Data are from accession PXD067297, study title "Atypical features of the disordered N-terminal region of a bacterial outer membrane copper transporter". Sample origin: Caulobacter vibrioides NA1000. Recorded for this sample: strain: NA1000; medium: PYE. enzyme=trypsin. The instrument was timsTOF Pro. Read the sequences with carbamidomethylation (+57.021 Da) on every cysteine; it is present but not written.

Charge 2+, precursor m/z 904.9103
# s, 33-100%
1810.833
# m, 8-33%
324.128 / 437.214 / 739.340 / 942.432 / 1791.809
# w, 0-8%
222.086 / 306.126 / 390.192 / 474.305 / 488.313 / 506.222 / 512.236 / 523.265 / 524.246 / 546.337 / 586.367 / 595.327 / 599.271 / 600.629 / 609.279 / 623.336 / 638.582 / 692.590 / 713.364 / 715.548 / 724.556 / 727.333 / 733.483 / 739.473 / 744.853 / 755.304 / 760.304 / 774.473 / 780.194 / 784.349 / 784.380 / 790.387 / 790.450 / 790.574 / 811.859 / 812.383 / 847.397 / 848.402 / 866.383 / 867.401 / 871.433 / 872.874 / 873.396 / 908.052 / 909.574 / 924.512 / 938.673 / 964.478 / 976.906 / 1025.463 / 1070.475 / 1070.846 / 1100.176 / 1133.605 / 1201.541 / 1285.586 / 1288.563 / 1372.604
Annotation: y5+ (599.271) | y6+ +Q (727.333) | y7+ +G (784.349) | y9+ +AS (942.432) | y10+ +Q (1070.475) | y12+ +SQ (1285.586) | y13+ +S (1372.604) | y16++ +AHL (847.397) | b3+ +DAH (324.128) | b4+ +L (437.214) | b5+ +S (524.246) | b7+ +SQ (739.340) | b8+ +Q (867.401) | b10+ +AS (1025.463)
Putative peptide: DAHLSSQQASGQSYSSR, probability 99%
Modifications: none | Chemical formula: C72H113N25O30 | Theoretical neutral mass: 1807.8085 Da | Mass error: -1.4 ppm | Bonds covered: 9 of 16 | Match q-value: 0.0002 | Protein match: Keratin, type I cytoskeletal 16 (KRT16, P08779) | Location: 425-441 | Taxon: Homo sapiens | Measured neutral mass: 1807.806 Da | Residues the ladder does not order: A2-H3, S6-Q7, A9-S10, S13-R17